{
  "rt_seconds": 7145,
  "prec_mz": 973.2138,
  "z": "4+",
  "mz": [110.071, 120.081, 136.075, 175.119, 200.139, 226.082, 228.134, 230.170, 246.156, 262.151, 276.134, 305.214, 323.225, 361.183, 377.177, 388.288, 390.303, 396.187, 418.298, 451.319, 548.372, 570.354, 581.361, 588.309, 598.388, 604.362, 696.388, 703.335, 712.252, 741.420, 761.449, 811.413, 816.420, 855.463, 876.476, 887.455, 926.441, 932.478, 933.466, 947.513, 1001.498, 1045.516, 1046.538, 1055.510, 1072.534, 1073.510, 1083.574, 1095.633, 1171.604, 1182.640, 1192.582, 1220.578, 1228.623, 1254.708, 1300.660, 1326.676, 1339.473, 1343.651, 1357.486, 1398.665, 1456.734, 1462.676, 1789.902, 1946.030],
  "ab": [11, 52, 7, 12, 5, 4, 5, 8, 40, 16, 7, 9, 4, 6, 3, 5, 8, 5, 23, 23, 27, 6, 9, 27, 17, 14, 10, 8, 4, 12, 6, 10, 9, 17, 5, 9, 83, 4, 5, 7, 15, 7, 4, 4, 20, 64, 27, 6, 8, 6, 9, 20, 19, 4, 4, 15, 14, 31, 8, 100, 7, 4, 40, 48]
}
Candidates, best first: {"HDSEQDNSDNNTIFVQGLGENVTIESVADYFK(tmtpro)": "weak"}
Assignments: {"120.081": "imm(F)", "451.319": "y1", "598.388": "y2", "1339.473": "b12-H2O", "110.071": "imm(H)", "581.361": "y2-NH3", "305.214": "tag ion", "1357.486": "b12", "947.513": "y5", "136.075": "imm(Y)", "761.449": "y3", "876.476": "y4", "226.082": "b4-H2O^2", "712.252": "b6"}

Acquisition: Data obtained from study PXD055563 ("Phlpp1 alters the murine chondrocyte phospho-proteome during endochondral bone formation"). The sample is from Mus musculus. Sample details: material: chondrocytes; extract: total protein (unenriched); fraction: 08. The digestion used trypsin. Tandem mass spectra were obtained on Orbitrap Fusion Lumos.